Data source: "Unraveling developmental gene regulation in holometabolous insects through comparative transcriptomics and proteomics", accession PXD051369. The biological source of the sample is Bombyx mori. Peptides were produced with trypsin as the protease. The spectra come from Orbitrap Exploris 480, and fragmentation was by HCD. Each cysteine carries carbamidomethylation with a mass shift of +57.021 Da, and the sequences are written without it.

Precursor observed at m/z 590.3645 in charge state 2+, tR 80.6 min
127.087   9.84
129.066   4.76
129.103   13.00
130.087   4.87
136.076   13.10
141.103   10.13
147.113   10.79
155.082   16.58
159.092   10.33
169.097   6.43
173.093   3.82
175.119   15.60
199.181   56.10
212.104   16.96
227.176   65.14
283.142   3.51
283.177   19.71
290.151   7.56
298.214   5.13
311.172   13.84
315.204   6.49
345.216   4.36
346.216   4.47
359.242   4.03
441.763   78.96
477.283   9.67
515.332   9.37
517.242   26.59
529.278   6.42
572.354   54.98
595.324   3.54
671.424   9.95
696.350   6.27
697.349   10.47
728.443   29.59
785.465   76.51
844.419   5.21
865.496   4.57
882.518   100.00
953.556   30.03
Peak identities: 175.119 y(1) +R, 359.242 y(3) +AL, 515.332 y(5) +GV, 572.354 y(6) +G, 671.424 y(7) +V, 728.443 y(8) +G, 785.465 y(9) +G, 882.518 y(10) +P, 441.763 y(10)++, 953.556 y(11) +A, 477.283 y(11)++, 227.176 b(2) +LL, 298.214 b(3) +A, 865.496 y(10)-NH3, 199.181 a(2), 127.087 int. PG-CO, 141.103 int. AP-CO, 155.082 int. PG, 169.097 int. AP, 212.104 int. PGG, 283.142 int. APGG, 311.172 int. PGGV
Sequence: LLAPGGVGGVALR - 0.99
Modifications: none
Cleavages seen: 9 of 12
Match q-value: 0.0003
Precursor neutral mass: 1178.714 Da